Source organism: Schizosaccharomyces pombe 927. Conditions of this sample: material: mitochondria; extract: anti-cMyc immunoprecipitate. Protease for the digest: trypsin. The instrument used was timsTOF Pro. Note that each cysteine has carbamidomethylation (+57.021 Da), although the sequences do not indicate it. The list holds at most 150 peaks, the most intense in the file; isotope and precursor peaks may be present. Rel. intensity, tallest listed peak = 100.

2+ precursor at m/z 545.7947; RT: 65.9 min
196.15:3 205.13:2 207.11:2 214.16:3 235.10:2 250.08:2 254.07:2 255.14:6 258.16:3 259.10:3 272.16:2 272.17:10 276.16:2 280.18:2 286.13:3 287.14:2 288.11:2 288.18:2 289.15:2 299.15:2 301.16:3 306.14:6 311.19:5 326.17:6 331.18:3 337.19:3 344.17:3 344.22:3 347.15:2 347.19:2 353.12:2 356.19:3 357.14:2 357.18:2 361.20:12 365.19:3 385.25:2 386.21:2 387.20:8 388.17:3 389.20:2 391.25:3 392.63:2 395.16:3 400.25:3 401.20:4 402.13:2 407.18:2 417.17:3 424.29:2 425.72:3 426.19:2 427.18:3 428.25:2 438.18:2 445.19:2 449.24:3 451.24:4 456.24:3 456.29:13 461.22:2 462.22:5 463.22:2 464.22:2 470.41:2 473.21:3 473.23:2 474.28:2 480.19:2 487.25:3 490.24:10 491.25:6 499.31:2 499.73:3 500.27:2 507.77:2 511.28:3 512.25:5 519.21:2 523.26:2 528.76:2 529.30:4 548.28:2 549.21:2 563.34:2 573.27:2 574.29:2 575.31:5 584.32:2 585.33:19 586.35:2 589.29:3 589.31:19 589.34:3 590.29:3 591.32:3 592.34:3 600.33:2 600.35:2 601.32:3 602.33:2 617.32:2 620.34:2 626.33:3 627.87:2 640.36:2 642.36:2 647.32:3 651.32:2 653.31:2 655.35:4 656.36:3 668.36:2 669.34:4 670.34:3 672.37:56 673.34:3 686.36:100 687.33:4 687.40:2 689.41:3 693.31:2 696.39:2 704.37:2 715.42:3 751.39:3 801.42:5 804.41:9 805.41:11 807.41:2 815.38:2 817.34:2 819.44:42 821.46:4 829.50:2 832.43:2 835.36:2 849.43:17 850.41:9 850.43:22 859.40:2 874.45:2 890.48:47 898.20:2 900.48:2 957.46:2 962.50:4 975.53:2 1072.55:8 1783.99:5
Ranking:
1) SLAFSEAIPR	firm
Mods: none
Formula: C49H79N13O15
Mass error: -6.4 ppm
Share of listed intensity explained: 21%
Bonds covered: 6 of 9
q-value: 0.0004
Protein match: Nucleolar protein 12 (nop12, O13741)
Protein positions: 202-211
Residues the ladder does not order: S1-L2, A7-I8, P9-R10
Peaks accounted for: {"255.14": "y2-NH3", "272.16": "b3", "272.17": "y2", "401.20": "internal SEAI", "456.29": "y4", "585.33": "y5", "672.37": "y6", "801.42": "b8-H2O", "890.48": "y8"}